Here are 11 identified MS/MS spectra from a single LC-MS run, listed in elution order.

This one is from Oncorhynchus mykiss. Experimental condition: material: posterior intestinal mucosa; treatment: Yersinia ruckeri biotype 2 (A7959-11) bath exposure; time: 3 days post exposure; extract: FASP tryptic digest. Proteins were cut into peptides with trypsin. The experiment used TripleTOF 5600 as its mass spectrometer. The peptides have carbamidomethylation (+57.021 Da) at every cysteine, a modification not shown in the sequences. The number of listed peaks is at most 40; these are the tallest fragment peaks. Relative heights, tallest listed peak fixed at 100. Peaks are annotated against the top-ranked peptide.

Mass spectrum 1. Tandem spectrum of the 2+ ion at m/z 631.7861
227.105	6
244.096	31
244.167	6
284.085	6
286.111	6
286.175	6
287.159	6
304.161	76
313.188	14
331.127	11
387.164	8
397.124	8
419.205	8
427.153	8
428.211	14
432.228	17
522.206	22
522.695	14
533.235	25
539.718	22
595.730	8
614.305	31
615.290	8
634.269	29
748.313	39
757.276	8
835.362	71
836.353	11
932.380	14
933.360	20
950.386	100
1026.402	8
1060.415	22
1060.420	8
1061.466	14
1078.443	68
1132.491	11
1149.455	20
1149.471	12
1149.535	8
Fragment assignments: 304.16 y2 +ER, 533.24 y4 +ND, 634.27 y5 +T, 748.31 y6 +N, 835.36 y7 +S, 950.39 y8 +D, 1078.44 y9 +Q, 539.72 y9++, 1149.47 y10 +A, 313.19 b3 +LAQ, 428.21 b4 +D, 932.38 y8-H2O, 933.36 y8-NH3, 1060.42 y9-H2O, 331.13 int QDS
Likeliest peptide: LAQDSNTNDER (confidence 99%)
Modified residues: none; Calculated monoisotopic mass: 1261.5535 Da; Error: +3.3 ppm; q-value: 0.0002

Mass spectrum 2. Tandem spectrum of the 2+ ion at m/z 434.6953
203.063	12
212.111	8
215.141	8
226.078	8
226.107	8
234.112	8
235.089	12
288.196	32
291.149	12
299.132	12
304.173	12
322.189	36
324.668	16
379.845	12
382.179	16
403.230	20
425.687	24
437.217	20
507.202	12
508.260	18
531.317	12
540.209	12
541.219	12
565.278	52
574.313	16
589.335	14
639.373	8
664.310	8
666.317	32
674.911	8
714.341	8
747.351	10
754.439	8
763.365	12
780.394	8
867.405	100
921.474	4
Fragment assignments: 322.19 y2 +FR, 437.22 y3 +D, 508.26 y4 +A, 565.28 y5 +G, 666.32 y6 +T, 203.06 b2 +SD, 382.18 y7-H2O++, 425.69 precursor-H2O++
Likeliest peptide: SDTGADFR (confidence 99%)
Modified residues: none; Calculated monoisotopic mass: 867.3723 Da; Error: +4.4 ppm; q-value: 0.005

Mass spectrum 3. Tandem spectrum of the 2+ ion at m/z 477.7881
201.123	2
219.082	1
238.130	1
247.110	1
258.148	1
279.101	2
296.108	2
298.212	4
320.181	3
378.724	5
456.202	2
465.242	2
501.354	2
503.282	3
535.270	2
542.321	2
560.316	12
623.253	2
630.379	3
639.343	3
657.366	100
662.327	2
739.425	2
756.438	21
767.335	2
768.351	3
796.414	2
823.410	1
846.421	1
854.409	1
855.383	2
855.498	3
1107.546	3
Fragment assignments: 560.32 y6, 657.37 y7 +P, 756.44 y8 +V, 378.72 y8++, 855.50 y9 +V, 298.21 b3 +VVV, 320.18 y7-H2O++, 201.12 int TV
Likeliest peptide: VVVPGTVGAR (confidence 90%)
Modified residues: none; Calculated monoisotopic mass: 953.5658 Da; Error: -4.4 ppm; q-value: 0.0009

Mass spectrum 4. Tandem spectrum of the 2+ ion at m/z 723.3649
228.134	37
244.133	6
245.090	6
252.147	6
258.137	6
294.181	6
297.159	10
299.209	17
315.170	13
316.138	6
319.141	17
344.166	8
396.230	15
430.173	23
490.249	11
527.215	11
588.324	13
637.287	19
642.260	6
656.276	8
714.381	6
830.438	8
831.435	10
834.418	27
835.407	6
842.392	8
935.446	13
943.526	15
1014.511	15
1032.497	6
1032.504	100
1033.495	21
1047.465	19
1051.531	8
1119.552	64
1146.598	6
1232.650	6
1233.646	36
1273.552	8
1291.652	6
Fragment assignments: 834.42 y8, 935.45 y9 +T, 1032.50 y10 +P, 1119.55 y11 +S, 228.13 b3 +VGA, 1014.51 y10-H2O, 396.23 b5-H2O
Likeliest peptide: VGAVSPTGEGEAIMK (confidence 90%)
Modified residues: none; Calculated monoisotopic mass: 1444.7232 Da; Error: -5.5 ppm; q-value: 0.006

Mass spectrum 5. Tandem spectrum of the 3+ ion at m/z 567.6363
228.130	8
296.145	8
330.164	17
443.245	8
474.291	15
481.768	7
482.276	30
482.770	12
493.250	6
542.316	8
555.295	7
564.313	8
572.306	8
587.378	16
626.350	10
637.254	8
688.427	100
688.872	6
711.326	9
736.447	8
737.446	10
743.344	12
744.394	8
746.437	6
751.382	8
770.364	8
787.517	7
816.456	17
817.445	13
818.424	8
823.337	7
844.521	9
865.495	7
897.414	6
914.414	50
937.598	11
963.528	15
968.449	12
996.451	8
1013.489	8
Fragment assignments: 474.29 y4, 587.38 y5 +L, 688.43 y6 +T, 844.52 y8 +GV, 743.34 b8, 914.41 b10 +NG, 1013.49 b11 +V, 996.45 b11-NH3, 330.16 int TLD
Likeliest peptide: SGIYHGGANGVTLDLVK (confidence 90%)
Modified residues: none; Calculated monoisotopic mass: 1699.8893 Da; Error: -1.3 ppm; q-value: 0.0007

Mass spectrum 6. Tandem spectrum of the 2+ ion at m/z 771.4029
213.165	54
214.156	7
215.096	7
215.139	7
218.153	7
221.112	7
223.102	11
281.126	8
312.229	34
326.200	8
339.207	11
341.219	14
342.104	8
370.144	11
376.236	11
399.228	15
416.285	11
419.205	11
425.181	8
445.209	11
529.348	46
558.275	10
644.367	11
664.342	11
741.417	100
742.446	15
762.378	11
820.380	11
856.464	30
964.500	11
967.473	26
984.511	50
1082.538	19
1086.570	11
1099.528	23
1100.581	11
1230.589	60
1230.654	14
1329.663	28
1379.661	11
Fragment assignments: 529.35 y4, 644.37 y5 +D, 741.42 y6 +P, 856.46 y7 +D, 984.51 y8 +Q, 1099.53 y9 +D, 1230.59 y10 +M, 1329.66 y11 +V, 312.23 b3 +IVV, 399.23 y3-NH3, 967.47 y8-NH3
Likeliest peptide: IVVMDQDPDIQLR (confidence 99%)
Modified residues: none; Calculated monoisotopic mass: 1540.7919 Da; Error: -0.4 ppm; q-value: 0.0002

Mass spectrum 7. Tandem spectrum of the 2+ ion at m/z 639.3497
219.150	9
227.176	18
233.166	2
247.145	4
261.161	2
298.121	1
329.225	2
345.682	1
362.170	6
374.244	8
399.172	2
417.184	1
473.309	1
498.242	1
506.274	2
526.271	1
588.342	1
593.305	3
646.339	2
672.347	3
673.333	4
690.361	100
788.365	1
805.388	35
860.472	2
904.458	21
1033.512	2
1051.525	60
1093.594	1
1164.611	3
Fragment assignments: 506.27 y4, 593.31 y5 +S, 690.36 y6 +P, 345.68 y6++, 805.39 y7 +D, 904.46 y8 +V, 1051.53 y9 +F, 526.27 y9++, 1164.61 y10 +I, 227.18 b2 +II, 374.24 b3 +F, 473.31 b4 +V, 588.34 b5 +D, 672.35 y6-H2O, 673.33 y6-NH3, 788.37 y7-NH3, 1033.51 y9-H2O, 219.15 int FV-CO, 233.17 int IF-CO, 247.15 int FV, 261.16 int IF, 362.17 int FVD, 417.18 int PSMT
Likeliest peptide: IIFVDPSMTVR (confidence 98%)
Modified residues: none; Calculated monoisotopic mass: 1276.6849 Da; Error: -0.1 ppm; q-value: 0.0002

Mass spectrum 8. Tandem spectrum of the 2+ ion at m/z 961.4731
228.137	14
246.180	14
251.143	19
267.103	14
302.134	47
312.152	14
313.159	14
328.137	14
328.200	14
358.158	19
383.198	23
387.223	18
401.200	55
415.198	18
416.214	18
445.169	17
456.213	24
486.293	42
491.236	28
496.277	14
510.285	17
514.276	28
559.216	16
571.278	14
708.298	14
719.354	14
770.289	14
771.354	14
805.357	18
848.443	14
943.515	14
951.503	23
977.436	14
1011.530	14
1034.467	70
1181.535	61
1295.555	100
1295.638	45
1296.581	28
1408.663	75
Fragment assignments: 719.35 y6, 977.44 y8 +EE, 1034.47 y9 +G, 1181.54 y10 +F, 1295.56 y11 +N, 1408.66 y12 +I, 401.20 b4, 383.20 b4-H2O, 496.28 b5-H2O, 302.13 int SVD, 358.16 int EEV
Likeliest peptide: VSVDIINFGEEEVNTEK (confidence 90%)
Modified residues: none; Calculated monoisotopic mass: 1920.9317 Da; Error: -0.0 ppm; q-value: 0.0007

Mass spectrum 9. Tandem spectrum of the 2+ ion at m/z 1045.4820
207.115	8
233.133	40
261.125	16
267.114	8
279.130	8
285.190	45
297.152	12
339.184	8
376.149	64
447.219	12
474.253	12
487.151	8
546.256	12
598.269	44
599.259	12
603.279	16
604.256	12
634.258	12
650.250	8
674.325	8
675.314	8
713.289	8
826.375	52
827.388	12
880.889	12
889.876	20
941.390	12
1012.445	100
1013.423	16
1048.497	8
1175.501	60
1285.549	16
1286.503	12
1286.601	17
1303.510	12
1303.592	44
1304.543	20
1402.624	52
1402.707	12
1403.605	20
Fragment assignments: 598.27 y4, 713.29 y5 +D, 826.38 y6 +I, 941.39 y7 +D, 1012.45 y8 +A, 1175.50 y9 +Y, 1402.62 y11 +VQ, 1285.55 y10-H2O, 880.89 y14-NH3++, 261.13 int PY, 376.15 int PYD, 603.28 int PYDVQ
Likeliest peptide: AAGIPYDVQYADIDYMER (confidence 90%)
Modified residues: none; Calculated monoisotopic mass: 2088.9463 Da; Error: +1.5 ppm; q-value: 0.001

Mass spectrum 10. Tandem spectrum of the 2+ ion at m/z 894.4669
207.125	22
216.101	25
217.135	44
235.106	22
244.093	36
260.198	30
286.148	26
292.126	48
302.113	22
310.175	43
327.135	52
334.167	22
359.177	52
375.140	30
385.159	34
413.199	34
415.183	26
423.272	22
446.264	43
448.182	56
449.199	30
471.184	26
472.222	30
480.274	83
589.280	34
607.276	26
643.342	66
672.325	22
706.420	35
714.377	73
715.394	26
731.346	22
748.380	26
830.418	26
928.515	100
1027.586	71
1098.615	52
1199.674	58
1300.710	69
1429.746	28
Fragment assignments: 310.18 y2 +YK, 480.27 y4 +GI, 643.34 y5 +Y, 714.38 y6 +A, 928.52 y8 +TL, 1027.59 y9 +V, 1098.62 y10 +A, 1199.67 y11 +T, 1300.71 y12 +T, 1429.75 y13 +E, 715.39 y13++, 359.18 b3 +LMN, 471.18 b4-NH3, 217.14 a2, 235.11 int AY, 244.09 int NE, 292.13 int AYG
Likeliest peptide: LMNETTAVTLAYGIYK (confidence 99%)
Modified residues: none; Calculated monoisotopic mass: 1786.9175 Da; Error: +1.0 ppm; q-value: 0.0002

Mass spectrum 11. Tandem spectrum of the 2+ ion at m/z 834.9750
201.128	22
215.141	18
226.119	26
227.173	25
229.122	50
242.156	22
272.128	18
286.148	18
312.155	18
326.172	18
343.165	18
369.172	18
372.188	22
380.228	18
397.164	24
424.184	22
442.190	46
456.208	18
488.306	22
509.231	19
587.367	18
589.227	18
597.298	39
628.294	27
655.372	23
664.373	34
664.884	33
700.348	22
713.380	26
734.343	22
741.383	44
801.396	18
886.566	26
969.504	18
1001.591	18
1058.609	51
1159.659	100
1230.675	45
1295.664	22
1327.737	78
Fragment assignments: 488.31 y4, 587.37 y5 +V, 886.57 y8 +SVL, 1001.59 y9 +D, 1058.61 y10 +G, 1159.66 y11 +T, 1230.68 y12 +A, 1327.74 y13 +P, 664.37 y13++, 229.12 b2 +LD, 969.50 b10, 655.37 y13-H2O++, 326.17 int DLP, 442.19 int PATGD
Likeliest peptide: LDLPATGDSVLVEVLK (confidence 99%)
Modified residues: none; Calculated monoisotopic mass: 1667.9346 Da; Error: +0.5 ppm; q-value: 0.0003